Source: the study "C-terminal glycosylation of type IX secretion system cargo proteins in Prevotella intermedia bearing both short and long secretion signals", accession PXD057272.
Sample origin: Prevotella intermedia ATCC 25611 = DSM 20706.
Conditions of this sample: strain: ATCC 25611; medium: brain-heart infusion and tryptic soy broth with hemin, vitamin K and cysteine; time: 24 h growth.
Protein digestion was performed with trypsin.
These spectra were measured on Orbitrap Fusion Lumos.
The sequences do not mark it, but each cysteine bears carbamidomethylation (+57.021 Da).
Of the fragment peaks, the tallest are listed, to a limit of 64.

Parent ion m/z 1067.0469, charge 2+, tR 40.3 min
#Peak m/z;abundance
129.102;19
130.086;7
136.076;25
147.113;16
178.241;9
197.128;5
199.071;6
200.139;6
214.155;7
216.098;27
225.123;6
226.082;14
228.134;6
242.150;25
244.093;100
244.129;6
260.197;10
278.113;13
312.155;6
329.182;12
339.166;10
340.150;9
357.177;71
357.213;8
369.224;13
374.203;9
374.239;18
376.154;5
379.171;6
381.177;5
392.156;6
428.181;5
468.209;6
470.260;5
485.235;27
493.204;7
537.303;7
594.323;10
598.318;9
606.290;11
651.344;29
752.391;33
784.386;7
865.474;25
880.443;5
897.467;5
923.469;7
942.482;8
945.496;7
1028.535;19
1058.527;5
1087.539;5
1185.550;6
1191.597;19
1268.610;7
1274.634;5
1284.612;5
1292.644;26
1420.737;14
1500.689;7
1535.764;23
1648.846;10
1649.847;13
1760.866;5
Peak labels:
147.113 → y1 +K
260.197 → y2 +I
374.239 → y3 +N
537.303 → y4 +Y
594.323 → y5 +G
651.344 → y6 +G
752.391 → y7 +T
865.474 → y8 +L
1028.535 → y9 +Y
1191.597 → y10 +Y
1292.644 → y11 +T
1420.737 → y12 +K
1535.764 → y13 +D
1648.846 → y14 +I
945.496 → y16++ +LQ
244.093 → b2 +NE
357.177 → b3 +L
485.235 → b4 +Q
598.318 → b5 +I
942.482 → b8 +DKT
1268.610 → b10 +YY
129.102 → y1-H2O
130.086 → y1-NH3
357.213 → y3-NH3
1274.634 → y11-H2O
226.082 → b2-H2O
339.166 → b3-H2O
340.150 → b3-NH3
468.209 → b4-NH3
1087.539 → b9-H2O
216.098 → a2
329.182 → a3
1058.527 → parent-NH3++
200.139 → int NI-CO
214.155 → int LQ-CO
228.134 → int NI
242.150 → int LQ
244.129 → int DK
278.113 → int YN
392.156 → int GGYN
428.181 → int TYY
470.260 → int LQID
136.076 → Imm-Y
1649.847 → y14 M+1
Top hit: NELQIDKTYYLTGGYNIK [very strong]
PTMs: none
Monoisotopic mass: 2132.0790 Da
Mass error: +0.1 ppm
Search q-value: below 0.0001
Measured neutral mass: 2132.079 Da